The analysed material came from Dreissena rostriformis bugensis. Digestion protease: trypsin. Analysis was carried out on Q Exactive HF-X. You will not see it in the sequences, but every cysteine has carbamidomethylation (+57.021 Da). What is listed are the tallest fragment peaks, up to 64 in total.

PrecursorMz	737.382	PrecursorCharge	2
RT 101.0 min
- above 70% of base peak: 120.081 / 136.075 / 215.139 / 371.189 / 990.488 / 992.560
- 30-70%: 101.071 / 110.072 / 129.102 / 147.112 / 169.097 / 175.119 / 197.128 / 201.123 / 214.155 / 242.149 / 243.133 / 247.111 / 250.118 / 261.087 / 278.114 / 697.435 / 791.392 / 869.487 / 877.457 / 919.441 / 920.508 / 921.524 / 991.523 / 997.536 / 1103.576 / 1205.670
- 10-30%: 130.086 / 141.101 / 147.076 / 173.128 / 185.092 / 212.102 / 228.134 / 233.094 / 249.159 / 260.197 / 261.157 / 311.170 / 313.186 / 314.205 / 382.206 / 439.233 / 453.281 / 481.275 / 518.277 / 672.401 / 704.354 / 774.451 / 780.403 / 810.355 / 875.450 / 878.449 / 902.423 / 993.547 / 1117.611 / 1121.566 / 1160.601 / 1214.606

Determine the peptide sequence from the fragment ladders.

With a charge of 2+, the precursor at m/z 737.382 amounts to 1472.749 Da as a neutral molecule.

From the C-terminus, the y series, with water plus one proton (19.018) as its origin:
y1 147.112: +128.094 = K
y2 260.197: +113.085 = L/I
y4 518.277: +258.080 = a gap consistent with E + E
y5 704.354: +186.077 = W
y6 791.392: +87.038 = S
y7 919.441: +128.049 = Q
y8 990.488: +71.047 = A
y9 1103.576: +113.088 = L/I
Delta (MH+ - last y): 370.18 = an unassigned stretch

b series, N-terminal end first, starting from the mass of a proton (1.007):
b2 243.133: +242.126 = possibly E + L/I, or K + N (order not shown)
b3 371.189: +128.056 = Q

Partial sequence: (242.126 Da)QLAQSW(258.080 Da)LK. Mass does not tell L from I, so L stands for either.

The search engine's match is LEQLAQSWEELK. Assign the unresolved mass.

Gap 242.126 -> LE (242.127)
Gap 258.080 -> EE (258.085)
Total: 1472.751 Da calculated, 1472.749 Da from the precursor.

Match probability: 99%
Peak labels: 101.07: Q immonium | 129.10: y1-H2O+ | 130.09: y1-NH3+ | 147.11: y1+ | 215.14: a2+ | 243.13: b2+ | 260.20: y2+ | 313.19: int(QLA) | 371.19: b3+ | 518.28: y4+ | 704.35: y5+ | 791.39: y6+ | 902.42: y7-NH3+ | 919.44: y7+ | 990.49: y8+ | 1103.58: y9+ | 1214.61: y10-NH3+